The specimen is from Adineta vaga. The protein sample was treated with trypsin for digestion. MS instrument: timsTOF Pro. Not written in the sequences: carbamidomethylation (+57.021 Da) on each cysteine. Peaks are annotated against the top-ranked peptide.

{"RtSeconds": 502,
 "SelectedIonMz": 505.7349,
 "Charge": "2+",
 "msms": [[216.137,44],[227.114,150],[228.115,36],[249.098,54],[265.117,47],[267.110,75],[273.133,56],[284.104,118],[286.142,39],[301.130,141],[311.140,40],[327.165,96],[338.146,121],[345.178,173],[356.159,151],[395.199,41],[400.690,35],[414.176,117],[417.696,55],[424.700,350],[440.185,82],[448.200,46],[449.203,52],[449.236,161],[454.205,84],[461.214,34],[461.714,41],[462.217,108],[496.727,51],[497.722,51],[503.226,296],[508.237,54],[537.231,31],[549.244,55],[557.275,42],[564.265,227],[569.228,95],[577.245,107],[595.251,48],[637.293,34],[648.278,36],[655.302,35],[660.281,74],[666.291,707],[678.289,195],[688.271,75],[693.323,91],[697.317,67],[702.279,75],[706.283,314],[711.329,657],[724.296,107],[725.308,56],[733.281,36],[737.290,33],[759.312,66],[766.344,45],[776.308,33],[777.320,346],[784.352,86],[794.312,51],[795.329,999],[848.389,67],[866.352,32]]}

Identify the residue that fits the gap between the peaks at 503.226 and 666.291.
Peak-to-peak difference 163.065; matches tyrosine (Y), residue mass 163.063.

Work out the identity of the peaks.
y2 +HA 227.11, y3 +E 356.16, y4 +F 503.23, y5 +Y 666.29, y6 +E 795.33, y7(2+) +K 462.22, b2 +SK 216.14, b3 +E 345.18, b4 +Y 508.24, b5 +F 655.30, b6 +E 784.35, b7(2+) +H 461.21, y3-18 338.15, y5-18 648.28, y6-18 777.32, b3-18 327.17, b5-18 637.29, b6-18 766.34, parent-18(2+) 496.73, internal EH-18 249.10, internal EH 267.11, internal YF 311.14, internal FEH 414.18, internal EYF 440.19, internal EYFE 569.23, internal YFEH 577.25

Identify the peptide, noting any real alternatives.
{"SKEYFEHA": "very strong"}